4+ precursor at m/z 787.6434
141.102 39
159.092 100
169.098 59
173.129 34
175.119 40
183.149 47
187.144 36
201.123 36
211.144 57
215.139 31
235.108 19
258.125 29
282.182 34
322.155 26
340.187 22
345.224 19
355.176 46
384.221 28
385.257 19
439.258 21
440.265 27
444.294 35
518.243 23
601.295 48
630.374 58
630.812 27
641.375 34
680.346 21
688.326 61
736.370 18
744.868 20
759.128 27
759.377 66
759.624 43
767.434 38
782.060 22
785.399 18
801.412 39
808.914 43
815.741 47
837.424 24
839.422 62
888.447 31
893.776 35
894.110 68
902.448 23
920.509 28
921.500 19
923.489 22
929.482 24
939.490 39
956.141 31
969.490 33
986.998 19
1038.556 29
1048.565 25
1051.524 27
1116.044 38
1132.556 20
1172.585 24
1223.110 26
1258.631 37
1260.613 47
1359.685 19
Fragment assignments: y(1) 175.119, y(3) 345.224, y(4) 444.294, y(5) 630.374, y(6) 767.434, y(6)++ 384.221, y(8) 969.490, y(9) 1132.556, y(11) 1260.613, y(11)++ 630.812, y(12) 1359.685, y(12)++ 680.346, y(13)++ 744.868, y(14)++ 808.914, y(16)++ 929.482, y(17)++ 986.998, y(18)++ 1051.524, y(19)++ 1116.044, y(20)++ 1172.585, y(20)+++ 782.060, y(21)++ 1223.110, y(21)+++ 815.741, y(22)++ 1258.631, y(22)+++ 839.422, y(23)+++ 893.776, y(26)++++ 759.128, b(2) 211.144, b(3) 282.182, b(7)-H2O 785.399, a(2) 183.149, internal-PA-CO 141.102, internal-PA 169.098, internal-TL-CO 187.144, internal-TL 215.139, internal-YA 235.108, internal-AW 258.125, internal-PAW 355.176, internal-PAWY 518.243, imm W 159.092, y(26)++++ M+1 759.377, y(26)++++ M+2 759.624, y(23)+++ M+1 894.110
Top candidate: IPAWYATLEEDQLKEVGAYSDHWVVAR picked at isotope +1
Probability correct: 90%
Mods: none
Molecular formula: C145H212N36O43
Share of listed intensity explained: 70%
Backbone bonds with an ion: 22 of 26
Observed mass: 3146.544 Da (M+1 peak)

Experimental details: Sampled organism(s): Arabidopsis thaliana. Sample conditions: strain: Columbia-0; material: germinating seeds; genotype: wild type; extract: total protein, chloroform/methanol precipitation, tryptic digest. Protease for the digest: trypsin. Fragmentation by HCD; spectra measured on Q Exactive HF.